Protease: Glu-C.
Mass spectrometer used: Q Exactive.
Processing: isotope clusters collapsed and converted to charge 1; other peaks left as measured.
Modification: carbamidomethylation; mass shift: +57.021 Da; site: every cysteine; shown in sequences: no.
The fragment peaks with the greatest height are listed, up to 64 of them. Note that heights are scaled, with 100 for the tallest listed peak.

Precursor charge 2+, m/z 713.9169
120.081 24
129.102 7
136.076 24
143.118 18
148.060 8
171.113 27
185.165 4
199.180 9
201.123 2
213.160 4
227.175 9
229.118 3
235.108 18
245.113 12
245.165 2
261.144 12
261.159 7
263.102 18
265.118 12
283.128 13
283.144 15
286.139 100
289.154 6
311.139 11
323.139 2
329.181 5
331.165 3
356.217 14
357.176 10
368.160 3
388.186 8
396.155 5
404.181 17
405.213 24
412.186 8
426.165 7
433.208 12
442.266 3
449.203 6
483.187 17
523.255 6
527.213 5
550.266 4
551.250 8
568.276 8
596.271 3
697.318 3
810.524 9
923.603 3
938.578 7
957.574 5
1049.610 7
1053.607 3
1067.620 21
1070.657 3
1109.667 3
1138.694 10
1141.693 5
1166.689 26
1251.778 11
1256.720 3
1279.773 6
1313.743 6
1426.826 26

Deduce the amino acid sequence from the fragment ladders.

A neutral mass of 1425.819 Da follows from the precursor at m/z 713.9169 with charge 2+.

Stepping through the y ions from the C-terminus, beginning from water plus a proton (19.018):
y1 148.060: +129.042 = E
y2 261.144: +113.084 = L/I
y 957.574: +696.430 = a stretch of undetermined residues
y 1070.657: +113.083 = L/I
y 1141.693: +71.036 = A
y 1256.720: +115.027 = D
y 1313.743: +57.023 = G
MH+ - last y ion: 113.08 = L/I

b series, N-terminal residue first, counted from a proton (1.007):
b2 171.113: +170.106 = maybe A + V, or G + L/I; order not shown
b3 286.139: +115.026 = D
b4 357.176: +71.037 = A
b 938.578: +581.402 = a stretch of undetermined residues
b 1067.620: +129.042 = E
b 1166.689: +99.069 = V
b 1279.773: +113.084 = L/I
The whole peptide (MH+ - H2O) lies 129.04 above the last b ion, matching E

From b 938.578, y 957.574 and the neutral mass: 468.32 = a stretch of undetermined residues

Reading, N- to C-terminus: LGDAL[gap 468.32]EVLE (unresolved stretches are given as masses). I and L are not distinguished.

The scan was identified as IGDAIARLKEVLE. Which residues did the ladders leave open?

ARLK accounts for the 468.32 gap (calc. 468.317).
Whole peptide: calculated 1425.819 Da, measured 1425.819.

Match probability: 99%
Ions assigned: 286.14 = b3 | 171.11 = b2 | 1166.69 = b11 | 1426.83 = prec | 1067.62 = b10 | 143.12 = a2 | 261.14 = y2 | 1251.78 = a12 | 1138.69 = a11 | 357.18 = b4 | 148.06 = y1 | 1049.61 = b10-H2O | 938.58 = b9 | 1279.77 = b12 | 1313.74 = y12 | 329.18 = a4 | 1141.69 = y10 | 957.57 = y8 | 1070.66 = y9 | 1256.72 = y11